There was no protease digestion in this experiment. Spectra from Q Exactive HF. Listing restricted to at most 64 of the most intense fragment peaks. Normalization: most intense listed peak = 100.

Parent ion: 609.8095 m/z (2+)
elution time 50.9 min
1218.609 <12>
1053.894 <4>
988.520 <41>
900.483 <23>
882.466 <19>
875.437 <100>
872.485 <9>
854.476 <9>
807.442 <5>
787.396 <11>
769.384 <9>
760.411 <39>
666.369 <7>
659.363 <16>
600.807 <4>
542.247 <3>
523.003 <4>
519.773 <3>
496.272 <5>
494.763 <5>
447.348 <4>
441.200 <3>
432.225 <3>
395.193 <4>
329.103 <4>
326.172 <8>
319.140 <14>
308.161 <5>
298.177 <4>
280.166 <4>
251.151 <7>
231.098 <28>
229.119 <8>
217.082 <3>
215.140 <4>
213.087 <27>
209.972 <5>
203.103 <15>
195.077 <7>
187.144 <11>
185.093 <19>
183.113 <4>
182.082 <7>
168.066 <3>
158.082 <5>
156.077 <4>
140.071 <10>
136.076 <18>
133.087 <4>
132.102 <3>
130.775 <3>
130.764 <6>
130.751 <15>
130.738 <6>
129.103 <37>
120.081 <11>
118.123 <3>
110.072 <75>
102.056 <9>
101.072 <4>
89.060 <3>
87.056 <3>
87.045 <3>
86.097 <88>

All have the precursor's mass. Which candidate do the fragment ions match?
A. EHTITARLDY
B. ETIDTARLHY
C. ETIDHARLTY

Selected: B, ETIDTARLHY.

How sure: 99%
Peak labels:
182.08	y1
319.14	y2
432.23	y3
659.36	y5
760.41	y6
875.44	y7
988.52	y8
494.76	y8^2+
231.10	b2
787.40	b7
900.48	b8
213.09	b2-18
326.17	b3-18
441.20	b4-18
542.25	b5-18
769.38	b7-18
882.47	b8-18
102.06	a1
203.10	a2
872.49	a8
600.81	parent-18^2+
1218.61	parent
187.14	int TI-28
215.14	int TI
217.08	int DT
229.12	int ID
251.15	int LH
86.10	imm. L/I
110.07	imm. H
136.08	imm. Y